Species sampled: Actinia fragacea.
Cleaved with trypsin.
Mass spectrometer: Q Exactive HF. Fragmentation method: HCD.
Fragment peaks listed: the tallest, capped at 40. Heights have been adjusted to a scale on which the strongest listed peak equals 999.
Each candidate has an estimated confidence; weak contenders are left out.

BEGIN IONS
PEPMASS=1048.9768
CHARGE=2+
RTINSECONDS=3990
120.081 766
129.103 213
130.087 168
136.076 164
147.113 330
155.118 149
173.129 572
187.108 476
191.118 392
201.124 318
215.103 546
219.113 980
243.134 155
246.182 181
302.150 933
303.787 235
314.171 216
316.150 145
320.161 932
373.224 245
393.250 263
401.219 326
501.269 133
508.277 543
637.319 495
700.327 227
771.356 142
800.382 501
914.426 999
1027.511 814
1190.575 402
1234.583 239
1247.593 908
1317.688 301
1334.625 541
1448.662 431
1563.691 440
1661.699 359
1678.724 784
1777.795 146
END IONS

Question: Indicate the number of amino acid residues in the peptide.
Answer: The peptide is 18 residues long.

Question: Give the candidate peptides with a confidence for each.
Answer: FATVDDNSGYINYEDFVK
Confidence in the match: very high

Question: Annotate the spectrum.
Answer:
* 914.43 = y(7)
* 219.11 = b(2)
* 302.15 = b(3)-H2O
* 320.16 = b(3)
* 1247.59 = y(10)
* 1027.51 = y(8)
* 1678.72 = y(14)
* 120.08 = F immonium
* 173.13 = TV-CO internal
* 215.10 = VD internal
* 508.28 = y(4)
* 1334.63 = y(11)
* 800.38 = y(6)
* 637.32 = y(5)
* 187.11 = VD-CO internal
* 1563.69 = y(13)
* 1448.66 = y(12)
* 1190.58 = y(9)
* 191.12 = a(2)
* 1661.70 = y(14)-NH3
* 147.11 = y(1)
* 401.22 = b(4)-H2O
* 201.12 = TV internal
* 393.25 = y(3)
* 129.10 = y(1)-H2O
* 246.18 = y(2)
* 130.09 = y(1)-NH3
* 136.08 = Y immonium
* 1777.80 = y(15)
* 316.15 = TVD internal